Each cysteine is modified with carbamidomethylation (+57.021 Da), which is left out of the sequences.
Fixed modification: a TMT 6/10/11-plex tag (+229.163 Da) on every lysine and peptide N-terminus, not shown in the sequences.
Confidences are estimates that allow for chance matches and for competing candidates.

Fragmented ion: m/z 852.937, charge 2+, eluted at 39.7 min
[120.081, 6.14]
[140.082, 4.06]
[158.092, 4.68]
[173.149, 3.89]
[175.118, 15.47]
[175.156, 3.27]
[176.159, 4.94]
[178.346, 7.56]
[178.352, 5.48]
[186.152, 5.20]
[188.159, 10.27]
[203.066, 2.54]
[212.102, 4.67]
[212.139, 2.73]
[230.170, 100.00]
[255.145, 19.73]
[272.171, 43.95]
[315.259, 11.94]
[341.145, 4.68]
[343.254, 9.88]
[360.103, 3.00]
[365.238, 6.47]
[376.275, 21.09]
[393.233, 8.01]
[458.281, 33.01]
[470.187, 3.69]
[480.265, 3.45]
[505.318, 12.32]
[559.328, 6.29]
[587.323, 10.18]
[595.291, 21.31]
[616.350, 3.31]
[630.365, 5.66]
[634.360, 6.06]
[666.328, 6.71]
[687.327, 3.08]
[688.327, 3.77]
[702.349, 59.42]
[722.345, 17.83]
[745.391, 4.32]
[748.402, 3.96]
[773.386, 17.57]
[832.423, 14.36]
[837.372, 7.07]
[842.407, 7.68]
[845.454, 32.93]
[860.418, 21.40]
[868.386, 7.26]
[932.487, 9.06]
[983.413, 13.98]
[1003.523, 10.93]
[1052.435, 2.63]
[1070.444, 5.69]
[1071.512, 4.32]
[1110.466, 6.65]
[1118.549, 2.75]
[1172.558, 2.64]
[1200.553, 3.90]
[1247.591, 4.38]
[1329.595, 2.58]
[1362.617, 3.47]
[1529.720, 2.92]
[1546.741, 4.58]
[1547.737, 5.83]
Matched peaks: whole tag (230.170), b_4 (702.349), b_2 (458.281), y_5 (845.454), b_6 (860.418), y_1 (376.275), b_5 (773.386), a_6 (832.423), y_2 (505.318), a_1 (315.259), y_7 (1003.523), b_3 (587.323), b_1 (343.254), y_6 (932.487), b_6-H2O (842.407), a_3 (559.328), y_3 (634.360), PNE internal (341.145), PN internal (212.102), y_9 (1247.591), a_5 (745.391), b_8 (1071.512), y_4 (748.402), b_9 (1200.553), PNEE internal (470.187), y_10 (1362.617), y_3-H2O (616.350), DED internal (360.103), y_8 (1118.549), a_9 (1172.558), b_10 (1329.595)
Leading candidate: LDEDASPNEEK - high
Modified residues: only the fixed ones | Calculated mass: 1703.8620 Da | Bonds covered: 10 of 10
Probably mixed in: YSDASDDSFSEPR (2+, m/z 852.88): y_1 (175.118), y_2 (272.171), b_2 (480.265), b_3 (595.291), b_4 (666.328), y_6 (722.345), y_7 (837.372), b_6 (868.386), b_7 (983.413), b_8 (1070.444), y_10 (1110.466)

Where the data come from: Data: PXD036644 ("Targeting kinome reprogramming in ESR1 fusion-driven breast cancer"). Species listed for the study: Homo sapiens and Mus musculus. Experimental condition: material: patient-derived xenograft tumor; clinical group: ER-positive breast cancer; fraction: 04. The digest was prepared with trypsin. The instrument in this experiment was LTQ Orbitrap; ions were fragmented by HCD.